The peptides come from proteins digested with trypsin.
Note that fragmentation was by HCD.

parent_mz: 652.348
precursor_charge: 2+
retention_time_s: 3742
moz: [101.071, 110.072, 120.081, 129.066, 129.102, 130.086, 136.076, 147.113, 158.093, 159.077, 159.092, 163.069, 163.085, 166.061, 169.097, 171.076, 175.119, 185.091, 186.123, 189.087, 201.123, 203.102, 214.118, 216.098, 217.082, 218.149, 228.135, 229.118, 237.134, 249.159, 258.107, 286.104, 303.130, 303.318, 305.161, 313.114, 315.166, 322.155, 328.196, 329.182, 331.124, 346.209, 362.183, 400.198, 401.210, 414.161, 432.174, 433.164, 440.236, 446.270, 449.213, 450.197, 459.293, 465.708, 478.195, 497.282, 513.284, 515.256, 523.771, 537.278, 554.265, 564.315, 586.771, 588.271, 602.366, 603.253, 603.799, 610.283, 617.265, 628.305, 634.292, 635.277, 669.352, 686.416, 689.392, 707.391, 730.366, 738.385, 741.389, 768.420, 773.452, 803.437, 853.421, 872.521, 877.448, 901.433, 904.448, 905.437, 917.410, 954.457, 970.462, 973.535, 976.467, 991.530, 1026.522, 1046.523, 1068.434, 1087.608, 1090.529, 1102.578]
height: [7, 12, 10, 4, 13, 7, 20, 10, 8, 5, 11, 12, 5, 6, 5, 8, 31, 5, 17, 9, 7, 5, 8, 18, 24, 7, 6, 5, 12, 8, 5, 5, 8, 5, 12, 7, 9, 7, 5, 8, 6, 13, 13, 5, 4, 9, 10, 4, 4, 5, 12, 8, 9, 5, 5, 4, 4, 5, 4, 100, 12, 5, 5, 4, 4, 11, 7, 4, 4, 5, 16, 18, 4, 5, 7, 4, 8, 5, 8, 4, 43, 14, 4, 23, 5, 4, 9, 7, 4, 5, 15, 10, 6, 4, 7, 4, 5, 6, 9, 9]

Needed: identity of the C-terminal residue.
Lysine, written K.

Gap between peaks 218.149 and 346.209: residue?
Spacing 128.060 -> glutamine (Q), residue mass 128.059.

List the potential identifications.
TDSQVSNIIQAK - 0.99

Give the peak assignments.
101.071 immonium Q | 129.102 y1-H2O | 130.086 y1-NH3 | 147.113 y1 | 189.087 a2 | 201.123 y2-NH3 | 217.082 b2 | 218.149 y2 | 286.104 b3-H2O | 313.114 internal-DSQ-H2O | 315.166 internal-SQV | 328.196 y3-H2O | 329.182 y3-NH3 | 331.124 internal-DSQ | 346.209 y3 | 414.161 b4-H2O | 432.174 b4 | 459.293 y4 | 686.416 y6 | 773.452 y7 | 872.521 y8 | 1087.608 y10

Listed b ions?
b2 and b4.